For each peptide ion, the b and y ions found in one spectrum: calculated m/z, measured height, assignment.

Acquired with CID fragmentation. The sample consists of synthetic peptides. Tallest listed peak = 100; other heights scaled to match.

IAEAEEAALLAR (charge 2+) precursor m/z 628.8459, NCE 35
185.1284:10 [b2+]
246.1561:53 [y2+]
307.7029:1 [y6++]
314.1711:20 [b3+]
359.2401:99 [y3+]
372.2242:1 [y7++]
385.2082:22 [b4+]
436.7455:1 [y8++]
472.2640:98 [y9++]
472.3242:98 [y4+]
514.2507:30 [b5+]
536.7853:26 [y10++]
543.3613:90 [y5+]
572.3038:10 [y11++]
614.3984:78 [y6+]
643.2933:20 [b6+]
714.3304:44 [b7+]
743.4410:100 [y7+]
785.3676:67 [b8+]
872.4836:94 [y8+]
898.4517:79 [b9+]
943.5208:77 [y9+]
1011.5357:63 [b10+]
1072.5634:63 [y10+]
1082.5729:23 [b11+]
1143.6005:12 [y11+]

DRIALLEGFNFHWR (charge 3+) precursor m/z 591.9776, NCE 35
175.1190:5 [y1+]
181.1028:1 [y2++]
249.6322:13 [y3++]
272.1353:4 [b2+]
285.1739:3 [b5++]
323.1664:11 [y4++]
341.7159:5 [b6++]
361.1983:72 [y2+]
380.1879:22 [y5++]
385.2194:4 [b3+]
406.2372:3 [b7++]
434.7480:5 [b8++]
453.7221:25 [y6++]
456.2565:14 [b4+]
482.2328:100 [y7++]
498.2572:68 [y3+]
508.2822:7 [b9++]
546.7542:18 [y8++]
565.3036:8 [b10++]
569.3406:65 [b5+]
603.2961:9 [y9++]
638.8379:12 [b11++]
645.3256:56 [y4+]
659.8382:3 [y10++]
682.4246:66 [b6+]
695.3568:5 [y11++]
707.3673:52 [b12++]
751.8988:11 [y12++]
759.3685:77 [y5+]
800.4070:23 [b13++]
811.4672:71 [b7+]
868.4887:58 [b8+]
906.4370:15 [y6+]
963.4584:35 [y7+]
1015.5571:15 [b9+]
1092.5010:12 [y8+]
1129.6000:12 [b10+]
1205.5851:1 [y9+]
1276.6685:12 [b11+]
1318.6691:1 [y10+]
1413.7274:1 [b12+]
1502.7903:1 [y12+]

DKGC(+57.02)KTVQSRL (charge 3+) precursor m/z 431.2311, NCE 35
122.5682:1 [b2++]
132.1019:1 [y1+]
151.0790:1 [b3++]
188.1212:1 [y3++]
231.0943:1 [b4++]
244.1292:4 [b2+]
252.1505:1 [y4++]
288.2030:1 [y2+]
295.1418:1 [b5++]
301.6847:4 [y5++]
345.6656:5 [b6++]
352.2085:2 [y6++]
375.2350:11 [y3+]
395.1998:6 [b7++]
416.2560:8 [y7++]
459.2291:3 [b8++]
461.1813:2 [b4+]
496.2713:8 [y8++]
503.2936:36 [y4+]
524.7820:100 [y9++]
580.7957:1 [b10++]
589.2762:17 [b5+]
602.3621:11 [y5+]
690.3239:1 [b6+]
703.4097:9 [y6+]
789.3923:1 [b7+]
831.5047:1 [y7+]
917.4509:1 [b8+]
991.5353:1 [y8+]

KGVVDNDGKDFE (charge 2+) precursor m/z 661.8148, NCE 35
186.1237:1 [b2+]
285.1921:9 [b3+]
295.1288:19 [y2+]
307.1689:1 [b6++]
384.2605:20 [b4+]
393.1931:1 [b8++]
410.1558:4 [y3+]
457.2405:4 [b9++]
470.1881:1 [y8++]
499.2875:56 [b5+]
514.7540:49 [b10++]
519.7224:2 [y9++]
538.2507:8 [y4+]
569.2566:3 [y10++]
588.2882:100 [b11++]
595.2722:56 [y5+]
597.7673:19 [y11++]
613.3304:8 [b6+]
710.2991:16 [y6+]
728.3574:52 [b7+]
785.3788:14 [b8+]
824.3421:46 [y7+]
913.4738:31 [b9+]
939.3690:21 [y8+]
1028.5007:27 [b10+]
1038.4375:14 [y9+]
1137.5059:4 [y10+]
1175.5691:2 [b11+]
1194.5273:24 [y11+]

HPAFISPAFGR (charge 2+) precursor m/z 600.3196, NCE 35
175.1190:1 [y1+]
232.1404:1 [y2+]
235.1190:53 [b2+]
274.1530:1 [y5++]
306.1561:1 [b3+]
374.2110:1 [y7++]
379.2088:1 [y3+]
411.2189:1 [b8++]
447.7452:1 [y8++]
450.2459:1 [y4+]
453.2245:3 [b4+]
483.2638:1 [y9++]
513.2638:1 [b10++]
531.7902:91 [y10++]
547.2987:10 [y5+]
566.3085:5 [b5+]
634.3307:18 [y6+]
653.3406:2 [b6+]
747.4148:11 [y7+]
750.3933:1 [b7+]
821.4304:1 [b8+]
894.4832:32 [y8+]
965.5203:100 [y9+]
968.4988:1 [b9+]
1025.5204:1 [b10+]
1062.5731:11 [y10+]

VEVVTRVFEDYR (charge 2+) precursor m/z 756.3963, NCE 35
229.1183:2 [b2+]
328.1867:1 [b3+]
338.1823:58 [y2+]
392.2398:1 [b7++]
427.2551:1 [b4+]
453.2092:9 [y3+]
528.3028:1 [b5+]
530.2953:1 [b9++]
543.2723:1 [y8++]
582.2518:4 [y4+]
592.8066:3 [y9++]
642.3408:55 [y10++]
669.3405:4 [b11++]
684.4039:7 [b6+]
706.8621:4 [y11++]
729.3203:17 [y5+]
783.4723:3 [b7+]
828.3887:7 [y6+]
930.5407:4 [b8+]
1059.5834:15 [b9+]
1085.5375:1 [y8+]
1174.6102:100 [b10+]
1184.6058:1 [y9+]
1283.6743:1 [y10+]
1337.6736:8 [b11+]

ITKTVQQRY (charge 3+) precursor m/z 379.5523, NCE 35
172.1206:1 [b3++]
182.0812:3 [y1+]
215.1390:3 [b2+]
233.6241:1 [y3++]
272.1787:1 [b5++]
336.2080:3 [b6++]
338.1823:2 [y2+]
347.1876:1 [y5++]
397.7114:1 [y6++]
400.2372:1 [b7++]
461.7589:21 [y7++]
466.2408:3 [y3+]
478.2878:7 [b8++]
512.2827:100 [y8++]
543.3501:1 [b5+]
594.2994:1 [y4+]
671.4086:1 [b6+]
693.3679:1 [y5+]
794.4155:1 [y6+]